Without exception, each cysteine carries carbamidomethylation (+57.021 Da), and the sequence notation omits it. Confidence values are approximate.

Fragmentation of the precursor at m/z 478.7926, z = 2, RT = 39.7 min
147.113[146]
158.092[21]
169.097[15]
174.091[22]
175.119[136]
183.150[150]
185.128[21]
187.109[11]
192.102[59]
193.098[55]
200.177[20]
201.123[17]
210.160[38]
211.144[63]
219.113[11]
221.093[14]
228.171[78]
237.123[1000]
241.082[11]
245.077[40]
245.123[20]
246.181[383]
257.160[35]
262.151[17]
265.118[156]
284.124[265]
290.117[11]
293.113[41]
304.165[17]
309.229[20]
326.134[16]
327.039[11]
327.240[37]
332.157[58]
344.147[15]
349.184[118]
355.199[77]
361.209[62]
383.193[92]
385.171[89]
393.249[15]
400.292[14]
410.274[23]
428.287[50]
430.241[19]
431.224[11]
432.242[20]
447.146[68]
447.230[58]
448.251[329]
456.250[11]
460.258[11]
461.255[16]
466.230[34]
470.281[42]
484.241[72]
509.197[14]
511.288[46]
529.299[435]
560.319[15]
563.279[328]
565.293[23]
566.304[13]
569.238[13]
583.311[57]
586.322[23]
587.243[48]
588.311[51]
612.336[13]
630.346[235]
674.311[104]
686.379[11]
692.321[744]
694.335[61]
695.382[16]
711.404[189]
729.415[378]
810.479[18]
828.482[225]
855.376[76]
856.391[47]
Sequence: KVVTPADVK (confidence 99%)
Modified residues: none; Share of listed intensity explained: 40%; Bond coverage: 8 of 8; Source protein: Copper-containing nitrite reductase (B9G79_06270, A0A1Z3N6X4); Location: 455-463; Observed mass: 955.571 Da; Order not shown by the fragments: none
Matched peaks: 147.11 [y1], 246.18 [y2], 361.21 [y3], 432.24 [y4], 529.30 [y5], 630.35 [y6], 729.42 [y7], 828.48 [y8], 228.17 [b2], 327.24 [b3], 428.29 [b4], 711.40 [b7], 810.48 [b8], 511.29 [y5-H2O], 612.34 [y6-H2O], 210.16 [b2-H2O], 211.14 [b2-NH3], 309.23 [b3-H2O], 410.27 [b4-H2O], 200.18 [a2], 400.29 [a4], 470.28 [parent-NH3 2+], 284.12 [PAD internal], 383.19 [PADV internal], 385.17 [TPAD internal]

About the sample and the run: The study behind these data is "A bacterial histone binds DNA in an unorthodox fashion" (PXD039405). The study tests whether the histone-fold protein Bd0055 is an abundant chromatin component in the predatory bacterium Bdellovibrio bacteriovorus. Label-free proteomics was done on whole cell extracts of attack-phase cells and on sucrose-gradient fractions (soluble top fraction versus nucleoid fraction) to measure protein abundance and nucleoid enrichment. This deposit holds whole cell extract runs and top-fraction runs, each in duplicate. The digest was prepared with trypsin. Which fragmentation method? HCD.